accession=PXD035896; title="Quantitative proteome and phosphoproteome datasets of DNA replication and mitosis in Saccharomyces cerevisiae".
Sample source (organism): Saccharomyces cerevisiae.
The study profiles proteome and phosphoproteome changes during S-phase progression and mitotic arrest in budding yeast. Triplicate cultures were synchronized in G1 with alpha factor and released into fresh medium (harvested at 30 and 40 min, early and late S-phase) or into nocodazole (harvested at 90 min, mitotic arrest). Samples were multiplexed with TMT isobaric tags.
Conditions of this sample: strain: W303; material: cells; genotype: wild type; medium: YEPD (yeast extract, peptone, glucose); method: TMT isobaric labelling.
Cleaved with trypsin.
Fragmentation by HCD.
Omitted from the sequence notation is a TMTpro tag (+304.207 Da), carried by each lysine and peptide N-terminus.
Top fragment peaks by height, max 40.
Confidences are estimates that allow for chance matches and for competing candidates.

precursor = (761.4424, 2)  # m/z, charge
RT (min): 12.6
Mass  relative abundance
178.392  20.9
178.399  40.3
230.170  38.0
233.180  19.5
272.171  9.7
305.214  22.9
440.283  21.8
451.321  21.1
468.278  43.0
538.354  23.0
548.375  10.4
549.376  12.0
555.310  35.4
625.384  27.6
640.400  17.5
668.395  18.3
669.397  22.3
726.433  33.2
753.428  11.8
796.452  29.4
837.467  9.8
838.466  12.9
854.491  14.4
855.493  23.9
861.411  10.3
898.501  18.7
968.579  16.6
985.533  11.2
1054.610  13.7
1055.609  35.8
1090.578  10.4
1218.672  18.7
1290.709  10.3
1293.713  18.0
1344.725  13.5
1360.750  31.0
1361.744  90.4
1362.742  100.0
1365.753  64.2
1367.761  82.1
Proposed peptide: YSIQTSSK
Assignment confidence: high
Next best: none in contention
Formula: C55[13C]14H114N12[15N]4O21
Cleavages seen: 7 of 7
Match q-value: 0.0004
Observed mass: 1520.870 Da
Order not shown by the fragments: none
Marked peaks: 468.278 -> b1+; 555.310 -> b2+; 726.433 -> y4+; 796.452 -> b4+; 625.384 -> y3+; 538.354 -> y2+; 305.214 -> cleaved tag; 440.283 -> a1+; 451.321 -> y1+; 668.395 -> b3+; 640.400 -> a3+; 854.491 -> y5+; 1054.610 -> y7+; 837.467 -> y5-NH3+